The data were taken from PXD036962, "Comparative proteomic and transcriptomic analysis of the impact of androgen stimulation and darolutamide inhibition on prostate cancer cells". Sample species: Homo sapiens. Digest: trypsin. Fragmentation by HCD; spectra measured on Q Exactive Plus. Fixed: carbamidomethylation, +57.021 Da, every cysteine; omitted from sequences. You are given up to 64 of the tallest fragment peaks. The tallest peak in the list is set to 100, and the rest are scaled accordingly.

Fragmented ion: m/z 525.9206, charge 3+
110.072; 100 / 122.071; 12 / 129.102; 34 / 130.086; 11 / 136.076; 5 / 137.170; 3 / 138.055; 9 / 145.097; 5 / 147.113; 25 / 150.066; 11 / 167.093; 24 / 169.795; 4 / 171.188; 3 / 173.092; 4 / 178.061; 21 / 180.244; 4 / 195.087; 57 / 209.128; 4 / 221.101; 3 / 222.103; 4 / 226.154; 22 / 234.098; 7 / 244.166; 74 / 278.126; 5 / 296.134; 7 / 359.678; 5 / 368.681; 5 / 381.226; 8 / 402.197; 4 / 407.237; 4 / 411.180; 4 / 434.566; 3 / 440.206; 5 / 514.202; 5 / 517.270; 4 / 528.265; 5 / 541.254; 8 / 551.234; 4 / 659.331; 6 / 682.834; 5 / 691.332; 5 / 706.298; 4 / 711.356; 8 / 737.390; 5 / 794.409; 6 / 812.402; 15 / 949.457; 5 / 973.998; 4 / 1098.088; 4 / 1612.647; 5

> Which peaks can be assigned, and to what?
y1 at 147.113, y2 at 244.166, y3 at 381.226, y6 at 711.356, y7 at 812.402, y8 at 949.457, y12^2+ at 691.332, b2 at 195.087, b3 at 296.134, b5 at 514.202, y1-18 at 129.102, y1-17 at 130.086, y2-18 at 226.154, y12-17^2+ at 682.834, b3-18 at 278.126, a2 at 167.093, int. TA-28 at 145.097, int. TA at 173.092, immonium H at 110.072

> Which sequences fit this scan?
GHTAM(ox)LHTGSWHPK
Confidence in the match: confident, 99%

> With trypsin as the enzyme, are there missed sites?
Zero.